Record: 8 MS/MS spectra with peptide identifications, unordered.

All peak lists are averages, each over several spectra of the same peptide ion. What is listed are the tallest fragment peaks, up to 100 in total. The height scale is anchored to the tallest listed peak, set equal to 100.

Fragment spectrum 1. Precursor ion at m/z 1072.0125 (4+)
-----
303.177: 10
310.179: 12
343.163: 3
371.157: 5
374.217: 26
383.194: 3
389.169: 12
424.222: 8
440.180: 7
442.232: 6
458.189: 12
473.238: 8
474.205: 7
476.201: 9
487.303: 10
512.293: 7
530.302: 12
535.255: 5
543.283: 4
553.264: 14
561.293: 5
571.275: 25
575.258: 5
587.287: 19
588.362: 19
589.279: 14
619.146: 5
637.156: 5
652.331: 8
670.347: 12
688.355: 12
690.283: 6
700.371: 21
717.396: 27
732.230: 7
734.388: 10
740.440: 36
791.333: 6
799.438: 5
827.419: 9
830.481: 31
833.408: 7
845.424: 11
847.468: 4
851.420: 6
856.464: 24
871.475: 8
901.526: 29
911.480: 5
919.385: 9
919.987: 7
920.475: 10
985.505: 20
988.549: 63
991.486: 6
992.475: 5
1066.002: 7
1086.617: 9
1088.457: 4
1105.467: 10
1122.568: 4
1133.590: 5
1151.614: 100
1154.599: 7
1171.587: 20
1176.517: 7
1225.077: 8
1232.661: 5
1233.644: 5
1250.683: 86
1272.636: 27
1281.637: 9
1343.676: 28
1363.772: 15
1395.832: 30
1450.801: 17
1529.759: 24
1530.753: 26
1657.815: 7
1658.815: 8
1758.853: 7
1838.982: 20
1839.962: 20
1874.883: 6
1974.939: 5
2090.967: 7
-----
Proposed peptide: SGSTAQEIKDSVSYGVVKMN(+0.98)IDTDTQWATWEGVLNYYK
Estimated confidence: 90%
Identified fragments:
y(2): 310.179
y(3): 473.238
y(4): 587.287
y(5): 700.371
y(6): 799.438
y(7): 856.464
y(8): 985.505
y(9): 1171.587
y(10): 1272.636
y(11): 1343.676
y(12): 1529.759
y(12) M+1: 1530.753
y(13): 1657.815
y(13) M+1: 1658.815
y(14): 1758.853
y(16): 1974.939

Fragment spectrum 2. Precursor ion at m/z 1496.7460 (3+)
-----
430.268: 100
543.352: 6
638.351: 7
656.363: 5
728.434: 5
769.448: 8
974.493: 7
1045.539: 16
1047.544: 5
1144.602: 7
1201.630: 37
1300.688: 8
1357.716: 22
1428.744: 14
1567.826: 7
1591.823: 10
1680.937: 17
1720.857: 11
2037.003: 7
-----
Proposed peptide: SLADVLGIKPEEIMAIGDQEN(+0.98)DIAMIEYAGVGVAMDNAIPSVK
Estimated confidence: 90%
Identified fragments:
y(4): 430.268
y(5): 543.352
b(7)-H2O: 638.351
b(7): 656.363
y(7): 728.434
b(8): 769.448
y(9): 974.493
y(10): 1045.539
y(11): 1144.602
y(12): 1201.630
y(13): 1300.688
y(14): 1357.716
y(15): 1428.744
b(15): 1567.826
y(16): 1591.823
b(16): 1680.937
y(17): 1720.857

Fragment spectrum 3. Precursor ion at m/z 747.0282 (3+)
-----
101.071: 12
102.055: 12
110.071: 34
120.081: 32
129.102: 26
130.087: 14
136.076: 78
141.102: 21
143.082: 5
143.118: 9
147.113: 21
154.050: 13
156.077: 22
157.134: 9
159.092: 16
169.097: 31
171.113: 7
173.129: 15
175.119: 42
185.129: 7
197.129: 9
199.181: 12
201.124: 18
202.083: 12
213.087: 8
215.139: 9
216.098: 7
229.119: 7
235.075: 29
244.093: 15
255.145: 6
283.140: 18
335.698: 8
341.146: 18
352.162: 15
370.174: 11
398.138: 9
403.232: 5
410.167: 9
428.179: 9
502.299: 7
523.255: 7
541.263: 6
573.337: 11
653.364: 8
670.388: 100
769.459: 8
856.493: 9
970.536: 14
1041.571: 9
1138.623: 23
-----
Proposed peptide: SM(+15.99)YPDQSLYPANSVPAVVER
Estimated confidence: 99%
Identified fragments:
imm. Q: 101.071
imm. E: 102.055
imm. Y: 136.076
int. PA-CO: 141.102
int. AV-CO: 143.118
int. PA: 169.097
int. AV: 171.113
int. SL-CO: 173.129
y(1): 175.119
int. VP: 197.129
int. SL: 201.124
int. NS: 202.083
int. PD: 213.087
int. QS: 216.098
int. VE: 229.119
b(2): 235.075
int. DQ: 244.093
int. PAN: 283.140
y(6)++: 335.698
int. PDQ: 341.146
int. PANS: 370.174
b(3): 398.138
y(3): 403.232
int. PDQS: 428.179
y(4): 502.299
int. PDQSL: 541.263
y(5): 573.337
y(6)-NH3: 653.364
y(6): 670.388
y(7): 769.459
y(8): 856.493
y(9): 970.536
y(10): 1041.571
y(11): 1138.623

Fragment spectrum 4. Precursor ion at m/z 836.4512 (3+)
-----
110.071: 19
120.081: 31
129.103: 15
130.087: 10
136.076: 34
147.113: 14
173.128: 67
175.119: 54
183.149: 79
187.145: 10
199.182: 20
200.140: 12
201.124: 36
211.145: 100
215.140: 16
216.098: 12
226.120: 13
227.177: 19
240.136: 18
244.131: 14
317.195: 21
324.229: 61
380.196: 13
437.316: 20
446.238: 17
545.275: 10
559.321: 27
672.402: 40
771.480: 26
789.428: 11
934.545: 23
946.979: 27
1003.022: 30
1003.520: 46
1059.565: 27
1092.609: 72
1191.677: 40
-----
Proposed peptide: SITGPAAFIETN(+0.98)IVGTYVLLEAAR
Estimated confidence: 90%
Identified fragments:
imm. F: 120.081
imm. Y: 136.076
a(2): 173.128
y(1): 175.119
int. IT-CO: 187.145
int. LL-CO: 199.182
b(2): 201.124
int. IT: 215.140
int. GPA: 226.120
int. LL: 227.177
int. PAA: 240.136
y(3): 317.195
y(4): 446.238
y(5): 559.321
y(6): 672.402
y(7): 771.480
y(8): 934.545
y(10): 1092.609
y(11): 1191.677

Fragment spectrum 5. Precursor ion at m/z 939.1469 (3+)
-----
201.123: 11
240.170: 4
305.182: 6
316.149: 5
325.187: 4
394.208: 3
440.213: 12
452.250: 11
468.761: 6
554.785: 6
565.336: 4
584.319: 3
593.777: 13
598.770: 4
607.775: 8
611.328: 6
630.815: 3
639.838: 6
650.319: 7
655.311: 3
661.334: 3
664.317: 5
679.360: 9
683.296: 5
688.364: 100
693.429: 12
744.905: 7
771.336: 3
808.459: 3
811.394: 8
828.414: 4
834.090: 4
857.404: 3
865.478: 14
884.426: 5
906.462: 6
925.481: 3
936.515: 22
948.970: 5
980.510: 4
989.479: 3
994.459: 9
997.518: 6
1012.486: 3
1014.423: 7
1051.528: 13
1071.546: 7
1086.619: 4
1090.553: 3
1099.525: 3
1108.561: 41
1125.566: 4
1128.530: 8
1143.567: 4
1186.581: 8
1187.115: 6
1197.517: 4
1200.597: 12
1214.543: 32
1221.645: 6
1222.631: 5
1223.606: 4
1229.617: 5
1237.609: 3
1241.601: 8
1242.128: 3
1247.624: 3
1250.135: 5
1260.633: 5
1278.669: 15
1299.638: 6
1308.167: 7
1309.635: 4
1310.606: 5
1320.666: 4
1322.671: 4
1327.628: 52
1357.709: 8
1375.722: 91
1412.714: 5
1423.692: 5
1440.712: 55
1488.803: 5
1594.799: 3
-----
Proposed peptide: SIDQGLNEHGYIIPGLGDAGDKIFGTK
Estimated confidence: 99%
Identified fragments:
b(2): 201.123
y(3): 305.182
b(3): 316.149
int. PGLG: 325.187
int. PGLGD: 440.213
y(4): 452.250
y(9)++: 468.761
y(11)++: 554.785
y(5): 565.336
b(11)-H2O++: 598.770
b(11)++: 607.775
y(12)++: 611.328
y(13)++: 639.838
b(12)-H2O++: 655.311
b(12)++: 664.317
y(14)-H2O++: 679.360
y(14)++: 688.364
y(6): 693.429
y(15)++: 744.905
y(7): 808.459
y(24)+++: 834.090
b(8): 857.404
y(8): 865.478
y(9): 936.515
b(9): 994.459
y(11)-H2O: 1090.553
y(11): 1108.561
b(11)-NH3: 1197.517
b(11): 1214.543
y(12): 1221.645
y(12) M+1: 1222.631
y(24)-NH3++: 1242.128
b(24)-NH3++: 1247.624
y(13): 1278.669
y(25)-NH3++: 1299.638
y(25)++: 1308.167
b(12)-NH3: 1310.606
b(12): 1327.628
y(14)-H2O: 1357.709
y(14): 1375.722
a(13): 1412.714
b(13)-NH3: 1423.692
b(13): 1440.712
y(15): 1488.803
b(15): 1594.799

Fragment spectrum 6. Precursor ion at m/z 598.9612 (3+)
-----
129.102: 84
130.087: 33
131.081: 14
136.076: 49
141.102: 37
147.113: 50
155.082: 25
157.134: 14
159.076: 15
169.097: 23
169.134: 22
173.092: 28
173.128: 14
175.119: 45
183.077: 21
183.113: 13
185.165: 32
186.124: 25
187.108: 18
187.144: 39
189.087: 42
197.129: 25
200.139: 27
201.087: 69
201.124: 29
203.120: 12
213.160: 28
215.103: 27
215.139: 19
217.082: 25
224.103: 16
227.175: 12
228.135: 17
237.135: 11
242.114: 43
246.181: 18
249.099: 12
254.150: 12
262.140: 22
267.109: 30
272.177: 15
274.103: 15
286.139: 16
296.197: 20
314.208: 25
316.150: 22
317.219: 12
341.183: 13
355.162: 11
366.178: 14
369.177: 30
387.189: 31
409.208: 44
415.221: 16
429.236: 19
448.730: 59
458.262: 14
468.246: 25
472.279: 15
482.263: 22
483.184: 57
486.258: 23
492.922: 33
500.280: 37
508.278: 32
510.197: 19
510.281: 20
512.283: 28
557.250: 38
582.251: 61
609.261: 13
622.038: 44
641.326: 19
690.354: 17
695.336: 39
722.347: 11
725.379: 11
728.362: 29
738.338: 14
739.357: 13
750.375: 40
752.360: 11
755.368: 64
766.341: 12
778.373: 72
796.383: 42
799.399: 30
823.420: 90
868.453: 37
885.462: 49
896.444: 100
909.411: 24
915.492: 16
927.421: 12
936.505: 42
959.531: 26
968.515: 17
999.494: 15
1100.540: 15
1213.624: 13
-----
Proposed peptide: (+42.01)-SAEH(+15.99)VLTMLNEHEVK
Estimated confidence: 99%
Identified fragments:
y(1)-H2O: 129.102
y(1)-NH3: 130.087
y(1): 147.113
a(2): 173.092
b(2)-H2O: 183.077
b(2): 201.087
y(2): 246.181
int. VLT-H2O: 296.197
int. VLT: 314.208
int. HEV: 366.178
b(4): 483.184
int. NEHE: 510.197
y(4): 512.283
b(5): 582.251
y(5): 641.326
b(6): 695.336
y(6)-NH3: 738.338
y(6): 755.368
b(13)-H2O++: 766.341
b(7)-H2O: 778.373
b(7): 796.383
y(7): 868.453
b(8)-H2O: 909.411
b(8): 927.421
y(8): 999.494
y(9): 1100.540
y(10): 1213.624

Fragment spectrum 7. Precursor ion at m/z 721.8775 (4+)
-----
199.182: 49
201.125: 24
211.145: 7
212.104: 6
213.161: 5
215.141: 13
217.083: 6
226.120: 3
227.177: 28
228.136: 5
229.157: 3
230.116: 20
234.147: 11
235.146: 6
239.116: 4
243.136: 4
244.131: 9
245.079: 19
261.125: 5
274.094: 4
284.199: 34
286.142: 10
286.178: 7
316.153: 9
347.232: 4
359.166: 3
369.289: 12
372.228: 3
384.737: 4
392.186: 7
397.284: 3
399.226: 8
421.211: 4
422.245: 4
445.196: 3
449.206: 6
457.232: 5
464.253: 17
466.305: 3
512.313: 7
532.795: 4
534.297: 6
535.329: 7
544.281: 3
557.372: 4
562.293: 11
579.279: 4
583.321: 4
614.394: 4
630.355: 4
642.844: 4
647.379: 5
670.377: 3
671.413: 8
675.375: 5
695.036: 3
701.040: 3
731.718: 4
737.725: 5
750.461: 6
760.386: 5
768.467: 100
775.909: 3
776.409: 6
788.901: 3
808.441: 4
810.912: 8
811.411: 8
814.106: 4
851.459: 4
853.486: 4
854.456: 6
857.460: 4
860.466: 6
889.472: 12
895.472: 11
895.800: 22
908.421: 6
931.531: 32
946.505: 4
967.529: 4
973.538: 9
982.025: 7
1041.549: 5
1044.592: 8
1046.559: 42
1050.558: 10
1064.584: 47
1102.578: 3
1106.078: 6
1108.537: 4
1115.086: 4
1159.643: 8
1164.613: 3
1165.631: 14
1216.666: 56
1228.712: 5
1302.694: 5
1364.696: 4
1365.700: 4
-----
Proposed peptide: SLDELVQHADILTFHTPLFKDGPYK
Estimated confidence: 99%
Identified fragments:
b(2): 201.125
b(3): 316.153
b(4): 445.196
int. DELV: 457.232
y(4): 464.253
y(9)++: 532.795
y(5): 579.279
y(10)++: 583.321
y(11)-H2O++: 642.844
y(13)++: 775.909
y(20)+++: 776.409
y(21)+++: 814.106
y(7): 854.456
y(23)+++: 895.472
y(23)+++ M+1: 895.800
y(16)++: 946.505
y(8): 967.529
y(17)++: 982.025
y(18)-H2O++: 1041.549
y(18)++: 1050.558
y(9): 1064.584
y(19)-NH3++: 1106.078
b(10): 1108.537
y(10): 1165.631
y(11): 1302.694

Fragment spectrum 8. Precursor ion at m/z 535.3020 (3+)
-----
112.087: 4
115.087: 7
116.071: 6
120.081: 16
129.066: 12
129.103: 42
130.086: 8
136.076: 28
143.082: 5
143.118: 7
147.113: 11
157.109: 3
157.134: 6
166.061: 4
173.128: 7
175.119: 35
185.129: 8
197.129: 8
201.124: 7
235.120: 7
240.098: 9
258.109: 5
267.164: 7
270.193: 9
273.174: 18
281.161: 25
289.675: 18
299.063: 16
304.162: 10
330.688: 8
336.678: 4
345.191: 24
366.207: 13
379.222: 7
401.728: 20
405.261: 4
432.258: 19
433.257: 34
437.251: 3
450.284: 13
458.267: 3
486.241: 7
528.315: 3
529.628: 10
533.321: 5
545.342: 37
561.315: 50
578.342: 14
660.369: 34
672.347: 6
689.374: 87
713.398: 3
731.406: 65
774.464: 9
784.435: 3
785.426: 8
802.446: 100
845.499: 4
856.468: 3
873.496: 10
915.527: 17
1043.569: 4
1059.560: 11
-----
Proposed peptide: RLYQQLAADLKER
Estimated confidence: 99%
Identified fragments:
imm. R-NH3: 112.087
int. AA-CO: 115.087
imm. Y: 136.076
int. AA: 143.082
y(1)-H2O: 157.109
int. LA-CO: 157.134
y(1): 175.119
int. LA: 185.129
int. AAD: 258.109
b(2): 270.193
y(4)++: 273.174
b(4)++: 281.161
y(2): 304.162
y(5)++: 330.688
b(5)-NH3++: 336.678
b(5)++: 345.191
y(6)++: 366.207
b(6)++: 401.728
a(3): 405.261
y(3): 432.258
b(3): 433.257
b(7)++: 437.251
y(8)++: 458.267
y(4)-NH3: 528.315
prec-NH3+++: 529.628
a(4): 533.321
y(4): 545.342
b(4): 561.315
y(5): 660.369
b(5)-NH3: 672.347
b(5): 689.374
y(6)-H2O: 713.398
y(6): 731.406
b(6)-NH3: 785.426
prec++: 802.446
a(7): 845.499
b(7)-NH3: 856.468
b(7): 873.496
y(8): 915.527
b(9): 1059.560

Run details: organism=Escherichia coli. Fragmentation mode: HCD.